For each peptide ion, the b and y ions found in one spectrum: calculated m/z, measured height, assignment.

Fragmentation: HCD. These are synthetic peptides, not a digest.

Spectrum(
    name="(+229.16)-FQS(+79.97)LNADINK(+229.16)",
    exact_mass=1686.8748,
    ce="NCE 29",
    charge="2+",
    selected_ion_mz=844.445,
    masses=[1312.614, 1198.571, 1183.592, 1085.487, 1016.594, 970.460, 903.510, 899.423, 789.467, 718.430, 603.403, 505.297, 490.319, 377.239, 376.276],
    heights=[4.0, 5.0, 4.0, 8.0, 28.0, 6.0, 29.0, 10.0, 26.0, 27.0, 100.0, 51.0, 40.0, 59.0, 50.0],
    label=["b9", "b8", "y8", "b7", "y7", "b6", "y6", "b5", "y5", "y4", "y3", "b2", "y2", "b1", "y1"]
)

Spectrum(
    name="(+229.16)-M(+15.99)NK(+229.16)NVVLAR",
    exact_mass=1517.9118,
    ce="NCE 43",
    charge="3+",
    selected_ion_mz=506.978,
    masses=[671.420, 580.847, 571.864, 557.377, 531.312, 514.843, 481.778, 458.309, 424.757, 377.206, 359.240, 246.156, 175.119],
    heights=[8.0, 9.0, 29.0, 5.0, 13.0, 5.0, 8.0, 11.0, 2.0, 3.0, 8.0, 12.0, 100.0],
    label=["y6", "b6^2", "y8^2", "y5", "b5^2", "y7^2", "b4^2", "y4", "b3^2", "b1", "y3", "y2", "y1"]
)

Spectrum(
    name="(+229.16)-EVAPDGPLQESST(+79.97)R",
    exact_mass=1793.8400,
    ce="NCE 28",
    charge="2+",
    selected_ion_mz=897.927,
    masses=[1352.690, 1337.573, 1266.536, 1265.657, 1136.615, 1054.456, 1008.556, 798.419, 741.398, 530.197, 529.318, 458.281, 359.213, 175.119],
    heights=[3.0, 3.0, 9.0, 8.0, 6.0, 29.0, 6.0, 9.0, 100.0, 5.0, 66.0, 43.0, 39.0, 29.0],
    label=["b11", "y12", "y11", "b10", "b9", "y9", "b8", "b6", "b5", "y4", "b3", "b2", "b1", "y1"]
)

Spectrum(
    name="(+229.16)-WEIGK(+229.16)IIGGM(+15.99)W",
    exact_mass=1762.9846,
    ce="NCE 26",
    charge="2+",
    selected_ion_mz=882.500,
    masses=[1348.750, 1219.707, 1185.740, 1106.623, 780.455, 706.937, 678.426, 658.376, 649.915, 593.373, 545.292, 416.250],
    heights=[16.7, 16.7, 16.7, 16.7, 66.7, 16.7, 33.3, 33.3, 100.0, 33.3, 33.3, 33.3],
    label=["y10", "y9", "b6", "y8", "b10^2", "b9^2", "b8^2", "b3", "b7^2", "b6^2", "b2", "b1"]
)